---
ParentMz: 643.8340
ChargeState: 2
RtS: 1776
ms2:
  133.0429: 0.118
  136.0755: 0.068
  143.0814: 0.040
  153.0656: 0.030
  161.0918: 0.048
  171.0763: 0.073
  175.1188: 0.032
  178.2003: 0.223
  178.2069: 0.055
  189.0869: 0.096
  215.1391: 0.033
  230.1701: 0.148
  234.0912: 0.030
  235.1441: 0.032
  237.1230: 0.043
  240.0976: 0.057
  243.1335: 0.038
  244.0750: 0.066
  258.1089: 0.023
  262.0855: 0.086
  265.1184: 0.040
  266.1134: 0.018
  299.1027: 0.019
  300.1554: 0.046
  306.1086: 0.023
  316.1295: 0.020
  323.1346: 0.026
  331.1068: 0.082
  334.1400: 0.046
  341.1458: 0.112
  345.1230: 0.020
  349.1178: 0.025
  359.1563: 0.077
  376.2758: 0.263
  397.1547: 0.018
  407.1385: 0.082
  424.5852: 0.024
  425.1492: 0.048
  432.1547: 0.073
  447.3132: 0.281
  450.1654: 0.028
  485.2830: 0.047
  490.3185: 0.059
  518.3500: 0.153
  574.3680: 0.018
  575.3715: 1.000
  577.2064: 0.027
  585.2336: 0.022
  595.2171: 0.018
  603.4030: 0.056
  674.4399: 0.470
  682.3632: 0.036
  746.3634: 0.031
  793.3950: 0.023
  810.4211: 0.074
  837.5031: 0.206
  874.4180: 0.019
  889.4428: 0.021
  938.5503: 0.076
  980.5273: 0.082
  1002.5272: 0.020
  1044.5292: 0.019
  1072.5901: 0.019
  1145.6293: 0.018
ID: STC(+57.02)TYVGAAK(+229.16)
Conf.: very strong
Other contenders: nothing close
Mods: carbamidomethylation on C3 and a TMT 6/10/11-plex tag on K10 | Calculated monoisotopic mass: 1285.6539 Da | Error: -0.4 ppm | Share of listed intensity explained: 70% | Bonds covered: 8 of 9 | Neutral mass: 1285.653 Da | Residues the ladder does not order: S1-T2
Annotation:
- y4, 575.3715
- y5, 674.4399
- y2, 447.3132
- y1, 376.2758
- y6, 837.5031
- y3, 518.3500
- intact tag, 230.1701
- imm. C(cam), 133.0429
- b2, 189.0869
- int TC(+57.02), 262.0855
- b3-H2O, 331.1068
- int C(+57.02)TY-H2O, 407.1385
- y7, 938.5503
- b2-H2O, 171.0763
- b4-H2O, 432.1547
- imm. Y, 136.0755
- int TC(+57.02)-H2O, 244.0750
- int C(+57.02)TY, 425.1492
- a2, 161.0918
- int TY-CO, 237.1230
- int TY, 265.1184
- int AA, 143.0814
- int TC(+57.02)-CO, 234.0912
- b4, 450.1654
- b3, 349.1178
- b5-H2O, 595.2171

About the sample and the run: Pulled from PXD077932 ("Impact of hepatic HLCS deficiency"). The sample was obtained from Mus musculus. Sample details: run type: fraction series; material: liver; genotype: Hlcs floxed; time: 24 h fasted; tmt mix: eGFP-injected control and iCre-injected Hlcs liver knockout; fraction: 24. Digestion of the proteins employed trypsin. Instrument used: Orbitrap Fusion Lumos. Fragmentation used: HCD.